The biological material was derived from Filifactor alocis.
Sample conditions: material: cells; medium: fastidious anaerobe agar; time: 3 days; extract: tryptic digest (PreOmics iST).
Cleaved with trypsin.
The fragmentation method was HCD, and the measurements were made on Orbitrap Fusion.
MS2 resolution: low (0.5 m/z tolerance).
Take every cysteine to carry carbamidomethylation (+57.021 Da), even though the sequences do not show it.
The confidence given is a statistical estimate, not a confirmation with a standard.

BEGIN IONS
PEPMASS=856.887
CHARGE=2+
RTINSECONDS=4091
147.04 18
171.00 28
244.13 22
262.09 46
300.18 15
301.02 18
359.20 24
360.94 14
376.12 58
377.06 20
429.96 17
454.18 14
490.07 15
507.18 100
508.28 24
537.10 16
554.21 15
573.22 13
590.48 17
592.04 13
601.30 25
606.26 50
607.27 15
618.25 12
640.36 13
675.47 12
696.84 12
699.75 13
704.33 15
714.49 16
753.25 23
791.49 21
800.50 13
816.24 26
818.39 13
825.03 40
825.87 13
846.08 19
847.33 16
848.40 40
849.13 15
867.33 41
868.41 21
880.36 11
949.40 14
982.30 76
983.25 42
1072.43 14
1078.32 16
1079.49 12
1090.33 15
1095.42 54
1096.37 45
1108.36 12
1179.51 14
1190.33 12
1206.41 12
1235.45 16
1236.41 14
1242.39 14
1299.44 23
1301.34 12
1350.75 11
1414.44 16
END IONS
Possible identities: {"IGENGM[Oxidation]LDNFVMNDK": 0.99}
Modifications: oxidation on M6; Formula: C71H113N19O26S2; Bonds covered: 14 of 14; Taxon: Filifactor alocis; Observed mass: 1711.759 Da; Stretches of unproven order: none
Matched peaks:
  147.04 y1
  262.09 y2
  376.12 y3
  507.18 y4
  606.26 y5
  753.25 y6
  867.33 y7
  982.30 y8
  1095.42 y9
  1242.39 y10
  1299.44 y11
  800.50 y14²⁺
  171.00 b2
  300.18 b3
  618.25 b6
  1206.41 b11
  244.13 y2-H2O
  454.18 b5-NH3
  1090.33 b10-NH3
  377.06 y3 13C
  508.28 y4 13C
  607.27 y5 13C
  868.41 y7 13C
  983.25 y8 13C
  1096.37 y9 13C